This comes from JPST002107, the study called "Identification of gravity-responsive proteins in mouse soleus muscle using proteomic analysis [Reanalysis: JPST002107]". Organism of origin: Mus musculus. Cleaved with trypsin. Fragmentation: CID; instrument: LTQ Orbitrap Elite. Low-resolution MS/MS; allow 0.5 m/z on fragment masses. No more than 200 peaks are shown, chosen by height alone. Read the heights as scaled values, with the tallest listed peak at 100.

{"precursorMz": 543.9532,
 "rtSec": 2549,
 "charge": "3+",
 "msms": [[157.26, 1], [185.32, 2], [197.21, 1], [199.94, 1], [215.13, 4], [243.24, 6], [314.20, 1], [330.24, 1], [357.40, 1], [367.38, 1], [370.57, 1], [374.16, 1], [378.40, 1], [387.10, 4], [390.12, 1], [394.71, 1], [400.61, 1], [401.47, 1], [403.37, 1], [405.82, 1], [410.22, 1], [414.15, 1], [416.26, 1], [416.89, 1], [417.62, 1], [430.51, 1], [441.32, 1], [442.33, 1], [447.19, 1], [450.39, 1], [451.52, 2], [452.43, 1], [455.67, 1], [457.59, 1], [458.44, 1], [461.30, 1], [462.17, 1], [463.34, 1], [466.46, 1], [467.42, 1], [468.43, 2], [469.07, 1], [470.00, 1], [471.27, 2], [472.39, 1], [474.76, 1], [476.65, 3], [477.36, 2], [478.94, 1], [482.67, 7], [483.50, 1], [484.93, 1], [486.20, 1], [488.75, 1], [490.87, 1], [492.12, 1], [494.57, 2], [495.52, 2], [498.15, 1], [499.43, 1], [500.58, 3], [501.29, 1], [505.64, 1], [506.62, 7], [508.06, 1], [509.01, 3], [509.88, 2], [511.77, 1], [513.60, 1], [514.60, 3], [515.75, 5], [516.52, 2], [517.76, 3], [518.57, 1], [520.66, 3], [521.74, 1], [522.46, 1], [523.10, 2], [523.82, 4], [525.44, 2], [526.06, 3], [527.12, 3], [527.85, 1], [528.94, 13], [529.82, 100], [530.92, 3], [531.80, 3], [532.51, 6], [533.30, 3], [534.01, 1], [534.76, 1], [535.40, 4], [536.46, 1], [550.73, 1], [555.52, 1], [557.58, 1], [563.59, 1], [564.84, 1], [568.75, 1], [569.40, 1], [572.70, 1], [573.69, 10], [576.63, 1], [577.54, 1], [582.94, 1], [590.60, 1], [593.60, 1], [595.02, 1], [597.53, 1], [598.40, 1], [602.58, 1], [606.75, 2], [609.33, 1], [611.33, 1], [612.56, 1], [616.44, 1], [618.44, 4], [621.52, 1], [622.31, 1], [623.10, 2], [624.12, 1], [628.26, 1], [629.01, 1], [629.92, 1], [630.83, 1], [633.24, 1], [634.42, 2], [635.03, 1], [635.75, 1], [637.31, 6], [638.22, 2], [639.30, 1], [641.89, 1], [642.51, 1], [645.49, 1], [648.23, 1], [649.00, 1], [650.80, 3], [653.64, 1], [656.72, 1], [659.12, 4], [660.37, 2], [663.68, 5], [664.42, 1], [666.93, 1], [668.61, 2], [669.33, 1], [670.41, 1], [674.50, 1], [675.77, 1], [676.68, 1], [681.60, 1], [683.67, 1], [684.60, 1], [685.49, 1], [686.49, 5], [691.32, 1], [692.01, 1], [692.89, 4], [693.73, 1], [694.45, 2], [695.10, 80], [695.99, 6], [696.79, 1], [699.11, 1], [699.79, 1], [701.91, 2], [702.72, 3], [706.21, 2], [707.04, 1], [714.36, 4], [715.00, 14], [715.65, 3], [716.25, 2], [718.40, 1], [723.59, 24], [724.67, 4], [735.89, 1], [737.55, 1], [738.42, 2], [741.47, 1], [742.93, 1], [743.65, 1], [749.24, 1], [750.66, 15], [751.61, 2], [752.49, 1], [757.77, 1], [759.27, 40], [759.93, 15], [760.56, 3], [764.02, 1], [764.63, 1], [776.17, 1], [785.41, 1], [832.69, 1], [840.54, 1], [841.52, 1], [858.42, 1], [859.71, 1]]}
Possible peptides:
1. IAEK(carb)DEEIDQLKR, leaning, 80%
Measured neutral mass: 1628.838 Da
Peaks accounted for: y8++ at 515.75, y9++ at 573.69, y11++ at 723.59, y12++ at 759.27